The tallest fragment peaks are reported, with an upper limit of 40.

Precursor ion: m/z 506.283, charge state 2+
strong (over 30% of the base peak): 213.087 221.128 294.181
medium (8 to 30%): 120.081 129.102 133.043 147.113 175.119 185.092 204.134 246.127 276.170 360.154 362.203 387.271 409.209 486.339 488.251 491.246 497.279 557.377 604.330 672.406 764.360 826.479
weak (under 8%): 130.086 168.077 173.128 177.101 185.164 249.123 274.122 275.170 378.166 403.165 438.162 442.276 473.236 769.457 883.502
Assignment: QGGPDAVVLR
Assignment confidence: 0.99
PTMs: none
Monoisotopic mass: 1010.5509 Da
Intensity explained: 16%
Bonds covered: 8 of 9
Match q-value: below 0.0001
Protein: Transcriptional regulator, TetR family (Rmet_4723, Q1LE41)
Residues: 49-58
Organism: Cupriavidus metallidurans
Measured neutral mass: 1010.551 Da
Order not fixed by the main ion series: V8-L9
Fragment matches: 175.119 = y1 +R, 387.271 = y3 +VL, 486.339 = y4 +V, 557.377 = y5 +A, 672.406 = y6 +D, 769.457 = y7 +P, 826.479 = y8 +G, 883.502 = y9 +G, 168.077 = b2-H2O, 438.162 = b5-NH3, 497.279 = p-H2O²⁺
Probable co-eluting peptide: TFC[Carbamidomethyl]LESAGK [z=2] - 147.113 = y1, 204.134 = y2, 249.123 = b2, 275.170 = y3, 362.203 = y4, 491.246 = y5, 604.330 = y6, 764.360 = y7

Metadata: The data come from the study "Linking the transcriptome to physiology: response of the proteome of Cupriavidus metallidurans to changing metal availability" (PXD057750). Organism: Cupriavidus metallidurans CH34. Experimental condition: medium: Tris-buffered mineral salt medium with sodium gluconate. Protease for the digest: trypsin. Peptides were fragmented with HCD and the spectra were recorded on Orbitrap Exploris 480.